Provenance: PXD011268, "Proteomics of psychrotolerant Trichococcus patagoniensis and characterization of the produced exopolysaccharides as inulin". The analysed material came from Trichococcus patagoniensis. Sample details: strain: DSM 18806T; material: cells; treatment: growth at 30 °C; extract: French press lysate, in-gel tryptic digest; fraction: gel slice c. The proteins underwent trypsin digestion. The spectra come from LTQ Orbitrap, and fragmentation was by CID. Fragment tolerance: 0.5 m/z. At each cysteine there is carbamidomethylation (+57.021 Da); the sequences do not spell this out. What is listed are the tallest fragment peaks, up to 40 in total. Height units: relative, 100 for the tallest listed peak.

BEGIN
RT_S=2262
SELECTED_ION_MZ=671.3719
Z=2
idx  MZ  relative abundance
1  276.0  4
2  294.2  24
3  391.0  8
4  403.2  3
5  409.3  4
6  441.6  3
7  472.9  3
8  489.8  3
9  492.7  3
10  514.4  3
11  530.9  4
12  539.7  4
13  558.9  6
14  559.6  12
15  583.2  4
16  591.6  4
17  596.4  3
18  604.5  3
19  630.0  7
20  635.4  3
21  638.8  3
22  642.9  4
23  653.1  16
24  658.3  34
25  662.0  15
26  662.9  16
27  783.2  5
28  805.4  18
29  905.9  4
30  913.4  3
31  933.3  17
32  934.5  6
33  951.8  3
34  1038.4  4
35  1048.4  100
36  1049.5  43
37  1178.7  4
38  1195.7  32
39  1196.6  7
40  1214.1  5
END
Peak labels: y_2 294.2; y_3 409.3; y_6 783.2; y_7^2 441.6; y_9 1038.4; b_3 403.2; b_6 658.3; b_7 805.4; b_8 933.3; b_9 1048.4; b_10 1195.7; y_3-H2O 391.0; b_10-NH3 1178.7; prec-H2O^2 662.0; b_9 13C 1049.5; b_10 13C 1196.6
Top hit: RFVGVVFQDFK
Posterior probability: 99%
PTMs: none
Calculated mass: 1340.7241 Da
Matched intensity: 72%
Bonds covered: 9 of 10
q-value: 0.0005